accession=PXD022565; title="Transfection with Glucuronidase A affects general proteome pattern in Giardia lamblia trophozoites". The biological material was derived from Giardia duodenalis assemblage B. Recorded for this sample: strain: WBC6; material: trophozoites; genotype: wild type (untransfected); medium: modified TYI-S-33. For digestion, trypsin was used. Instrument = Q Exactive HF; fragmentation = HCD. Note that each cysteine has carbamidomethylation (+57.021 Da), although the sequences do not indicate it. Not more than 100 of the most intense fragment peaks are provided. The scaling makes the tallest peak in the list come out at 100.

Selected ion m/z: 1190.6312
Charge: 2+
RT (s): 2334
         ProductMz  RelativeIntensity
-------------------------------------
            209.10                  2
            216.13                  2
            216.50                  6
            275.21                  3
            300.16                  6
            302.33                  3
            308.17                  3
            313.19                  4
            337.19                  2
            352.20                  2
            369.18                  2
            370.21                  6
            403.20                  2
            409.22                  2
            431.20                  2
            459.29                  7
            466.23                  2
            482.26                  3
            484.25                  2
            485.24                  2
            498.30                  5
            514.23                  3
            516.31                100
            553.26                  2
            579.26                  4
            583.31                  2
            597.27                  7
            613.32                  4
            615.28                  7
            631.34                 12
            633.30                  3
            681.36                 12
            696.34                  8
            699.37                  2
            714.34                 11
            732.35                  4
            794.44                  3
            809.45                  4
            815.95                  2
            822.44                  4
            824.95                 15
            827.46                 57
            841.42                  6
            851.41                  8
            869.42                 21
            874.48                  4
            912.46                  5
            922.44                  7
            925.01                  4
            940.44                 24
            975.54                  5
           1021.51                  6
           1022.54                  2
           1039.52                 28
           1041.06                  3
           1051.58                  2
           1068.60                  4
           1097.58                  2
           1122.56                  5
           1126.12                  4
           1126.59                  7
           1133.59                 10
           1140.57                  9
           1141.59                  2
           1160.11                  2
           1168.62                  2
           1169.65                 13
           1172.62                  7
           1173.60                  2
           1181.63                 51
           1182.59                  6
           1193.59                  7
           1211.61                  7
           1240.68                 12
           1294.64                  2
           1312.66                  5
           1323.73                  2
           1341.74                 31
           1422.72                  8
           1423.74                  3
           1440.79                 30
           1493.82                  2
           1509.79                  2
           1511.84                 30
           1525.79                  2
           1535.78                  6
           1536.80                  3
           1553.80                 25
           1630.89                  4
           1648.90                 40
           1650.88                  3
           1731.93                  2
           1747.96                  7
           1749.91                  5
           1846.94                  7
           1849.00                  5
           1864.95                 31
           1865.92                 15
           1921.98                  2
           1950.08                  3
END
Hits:
1) EGLMTTVHAVTATQLPVDGPSKK: near certain
Mods: none
Formula: C103H174N28O34S
Precursor mass error: +0.4 ppm
Intensity explained: 81%
Bonds covered: 18 of 22
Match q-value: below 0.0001
Protein match: Glyceraldehyde-3-phosphate dehydrogenase (QR46_3453, A0A132NR14)
Position in protein: 172-194
Neutral mass: 2379.248 Da
Stretches of unproven order: Q14-L15, P16-V17, P20-S21
Fragment ions: 209.10: int HA; 216.13: int SK; 275.21: y(2)+; 300.16: b(3)+; 308.17: int VHA; 313.19: int PSK; 369.18: int PVDG; 370.21: int GPSK; 403.20: a(4)+; 431.20: b(4)+; 459.29: y(4)+; 466.23: int PVDGP; 498.30: y(5)-H2O+; 514.23: b(5)-H2O+; 516.31: y(5)+; 553.26: int PVDGPS; 615.28: b(6)-H2O+; 631.34: y(6)+; 633.30: b(6)+; 714.34: b(7)-H2O+; 732.35: b(7)+; 809.45: y(8)-H2O+; 815.95: y(16)-H2O++; 824.95: y(16)++; 827.46: y(8)+; 841.42: a(8)+; 851.41: b(8)-H2O+; 869.42: b(8)+; 874.48: y(17)++; 922.44: b(9)-H2O+; 925.01: y(18)++; 975.54: y(19)++; 1021.51: b(10)-H2O+; 1039.52: b(10)+; 1041.06: y(20)++; 1051.58: y(10)-NH3+; 1068.60: y(10)+; 1097.58: y(21)++; 1122.56: b(11)-H2O+; 1126.12: y(22)++; 1140.57: b(11)+; 1169.65: y(11)+; 1181.63: precursor-H2O++; 1193.59: b(12)-H2O+; 1211.61: b(12)+; 1240.68: y(12)+; 1294.64: b(13)-H2O+; 1312.66: b(13)+; 1323.73: y(13)-H2O+; 1341.74: y(13)+; 1422.72: b(14)-H2O+; 1440.79: y(14)+; 1493.82: y(15)-H2O+; 1511.84: y(15)+; 1525.79: a(15)+; 1535.78: b(15)-H2O+; 1553.80: b(15)+; 1630.89: y(16)-H2O+; 1648.90: y(16)+; 1731.93: b(17)-H2O+; 1747.96: y(17)+; 1749.91: b(17)+; 1846.94: b(18)-H2O+; 1849.00: y(18)+; 1864.95: b(18)+; 1921.98: b(19)+; 1950.08: y(19)+